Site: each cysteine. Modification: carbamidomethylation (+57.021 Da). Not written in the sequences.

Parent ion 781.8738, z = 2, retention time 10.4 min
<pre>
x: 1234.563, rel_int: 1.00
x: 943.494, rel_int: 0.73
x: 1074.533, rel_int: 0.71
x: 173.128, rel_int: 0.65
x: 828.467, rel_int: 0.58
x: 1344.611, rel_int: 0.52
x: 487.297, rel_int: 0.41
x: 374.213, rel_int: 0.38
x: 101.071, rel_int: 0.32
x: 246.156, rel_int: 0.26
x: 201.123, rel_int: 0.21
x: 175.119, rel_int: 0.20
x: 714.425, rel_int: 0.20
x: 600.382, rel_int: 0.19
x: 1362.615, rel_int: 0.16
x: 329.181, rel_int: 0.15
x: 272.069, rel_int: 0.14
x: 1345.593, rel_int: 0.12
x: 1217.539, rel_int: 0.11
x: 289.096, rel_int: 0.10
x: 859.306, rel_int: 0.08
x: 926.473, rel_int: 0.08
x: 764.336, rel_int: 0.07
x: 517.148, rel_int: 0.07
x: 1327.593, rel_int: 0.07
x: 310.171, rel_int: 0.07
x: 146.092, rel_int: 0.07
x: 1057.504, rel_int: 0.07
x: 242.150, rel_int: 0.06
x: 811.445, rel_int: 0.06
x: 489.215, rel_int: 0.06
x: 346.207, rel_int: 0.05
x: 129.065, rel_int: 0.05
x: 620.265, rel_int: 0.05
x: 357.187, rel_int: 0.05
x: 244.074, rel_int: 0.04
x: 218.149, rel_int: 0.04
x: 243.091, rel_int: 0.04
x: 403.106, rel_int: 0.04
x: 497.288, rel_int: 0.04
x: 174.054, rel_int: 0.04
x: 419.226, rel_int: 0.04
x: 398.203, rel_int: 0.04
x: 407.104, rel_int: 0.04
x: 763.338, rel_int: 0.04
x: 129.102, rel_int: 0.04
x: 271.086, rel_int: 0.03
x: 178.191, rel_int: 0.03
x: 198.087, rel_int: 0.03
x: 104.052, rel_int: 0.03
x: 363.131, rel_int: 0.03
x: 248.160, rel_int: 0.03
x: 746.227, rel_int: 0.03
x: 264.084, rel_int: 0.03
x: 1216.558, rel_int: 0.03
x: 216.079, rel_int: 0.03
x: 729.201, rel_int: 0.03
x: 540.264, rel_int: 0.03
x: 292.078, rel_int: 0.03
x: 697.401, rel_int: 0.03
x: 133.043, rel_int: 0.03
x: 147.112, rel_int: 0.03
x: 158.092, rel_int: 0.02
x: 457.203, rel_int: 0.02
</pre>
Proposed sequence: SLQCMDNNLLQAR
Confidence: almost certain, 99%
Chemical formula: C62H107N21O22S2 | Theoretical neutral mass: 1561.7341 Da | Error: -0.7 ppm | Share of listed intensity explained: 84% | Backbone bonds with an ion: 11 of 12 | Neutral mass: 1561.733 Da | Residues whose order the peaks leave open: S1-L2
Peak labels:
imm. Q	101.071
imm. M	104.052
imm. C(cam)	133.043
y1-NH3	158.092
a2	173.128
y1	175.119
b2	201.123
LQ internal	242.150
y2	246.156
CM-CO internal	264.084
QC internal	289.096
CM internal	292.078
b3	329.181
y3-NH3	357.187
y3	374.213
CMD internal	407.104
DNNL internal	457.203
y4	487.297
b4	489.215
y5	600.382
y6-NH3	697.401
y6	714.425
y7-NH3	811.445
y7	828.467
y8-NH3	926.473
y8	943.494
y9-NH3	1057.504
y9	1074.533
y10-H2O	1216.558
y10-NH3	1217.539
y10	1234.563
y11-H2O	1344.611
y11-NH3	1345.593
y11	1362.615

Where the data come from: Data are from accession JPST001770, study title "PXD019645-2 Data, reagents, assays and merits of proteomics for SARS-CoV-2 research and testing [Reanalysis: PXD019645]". The peptides come from proteins digested with trypsin. Instrument: Orbitrap Fusion Lumos.